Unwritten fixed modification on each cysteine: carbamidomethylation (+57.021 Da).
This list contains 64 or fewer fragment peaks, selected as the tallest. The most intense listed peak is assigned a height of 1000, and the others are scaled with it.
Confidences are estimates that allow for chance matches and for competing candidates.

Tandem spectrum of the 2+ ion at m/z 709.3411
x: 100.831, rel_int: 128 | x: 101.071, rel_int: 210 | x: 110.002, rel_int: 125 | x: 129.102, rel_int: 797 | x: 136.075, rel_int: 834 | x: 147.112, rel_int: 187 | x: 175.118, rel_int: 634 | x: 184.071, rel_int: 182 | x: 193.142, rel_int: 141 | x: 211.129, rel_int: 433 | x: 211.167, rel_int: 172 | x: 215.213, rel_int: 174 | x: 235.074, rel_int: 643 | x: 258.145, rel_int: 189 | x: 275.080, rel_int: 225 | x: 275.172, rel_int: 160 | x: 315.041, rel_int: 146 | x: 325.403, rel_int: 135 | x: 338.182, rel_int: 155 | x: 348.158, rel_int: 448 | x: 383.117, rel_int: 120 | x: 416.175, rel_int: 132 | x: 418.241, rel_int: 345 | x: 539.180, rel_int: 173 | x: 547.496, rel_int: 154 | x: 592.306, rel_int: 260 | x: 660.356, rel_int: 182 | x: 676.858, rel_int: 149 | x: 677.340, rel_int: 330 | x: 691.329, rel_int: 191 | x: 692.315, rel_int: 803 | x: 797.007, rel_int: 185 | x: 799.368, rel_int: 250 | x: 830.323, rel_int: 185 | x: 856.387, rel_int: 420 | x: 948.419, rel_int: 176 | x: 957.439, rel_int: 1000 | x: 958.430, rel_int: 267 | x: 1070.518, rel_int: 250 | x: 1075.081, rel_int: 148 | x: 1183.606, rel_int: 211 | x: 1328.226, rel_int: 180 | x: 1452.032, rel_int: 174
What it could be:
1. SM(+15.99)LITGHEDGSVR | very high, 99%
Modified residues: oxidation on M2 | Calculated mass: 1416.6667 Da | Backbone bonds with an ion: 7 of 12 | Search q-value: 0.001 | Protein: Lethal(2) giant larvae protein homolog 1-like isoform X1 (LOC116296285, A0A6P8I5D4) | Neutral mass: 1416.668 Da | Order taken from the database: S1-M2, H7-D9, G10-V12
Labelled peaks:
x: 100.831, rel_int: 128, id: unknown | x: 101.071, rel_int: 210, id: unknown | x: 110.002, rel_int: 125, id: unknown | x: 129.102, rel_int: 797, id: unknown | x: 136.075, rel_int: 834, id: unknown | x: 147.112, rel_int: 187, id: unknown | x: 175.118, rel_int: 634, id: y1 | x: 184.071, rel_int: 182, id: unknown | x: 193.142, rel_int: 141, id: unknown | x: 211.129, rel_int: 433, id: unknown | x: 211.167, rel_int: 172, id: unknown | x: 215.213, rel_int: 174, id: unknown | x: 235.074, rel_int: 643, id: b2 | x: 258.145, rel_int: 189, id: unknown | x: 275.080, rel_int: 225, id: unknown | x: 275.172, rel_int: 160, id: unknown | x: 315.041, rel_int: 146, id: unknown | x: 325.403, rel_int: 135, id: unknown | x: 338.182, rel_int: 155, id: unknown | x: 348.158, rel_int: 448, id: b3 | x: 383.117, rel_int: 120, id: unknown | x: 416.175, rel_int: 132, id: unknown | x: 418.241, rel_int: 345, id: y4 | x: 539.180, rel_int: 173, id: unknown | x: 547.496, rel_int: 154, id: unknown | x: 592.306, rel_int: 260, id: y11++ | x: 660.356, rel_int: 182, id: unknown | x: 676.858, rel_int: 149, id: unknown | x: 677.340, rel_int: 330, id: prec-CH4SO++ | x: 691.329, rel_int: 191, id: unknown | x: 692.315, rel_int: 803, id: unknown | x: 797.007, rel_int: 185, id: unknown | x: 799.368, rel_int: 250, id: y7 | x: 830.323, rel_int: 185, id: unknown | x: 856.387, rel_int: 420, id: y8 | x: 948.419, rel_int: 176, id: unknown | x: 957.439, rel_int: 1000, id: y9 | x: 958.430, rel_int: 267, id: unknown | x: 1070.518, rel_int: 250, id: y10 | x: 1075.081, rel_int: 148, id: unknown | x: 1183.606, rel_int: 211, id: y11 | x: 1328.226, rel_int: 180, id: unknown | x: 1452.032, rel_int: 174, id: unknown

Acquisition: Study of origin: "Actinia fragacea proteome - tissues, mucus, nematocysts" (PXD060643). The sample was taken from Actinia fragacea. Peptides were produced with trypsin as the protease. Run on Q Exactive HF.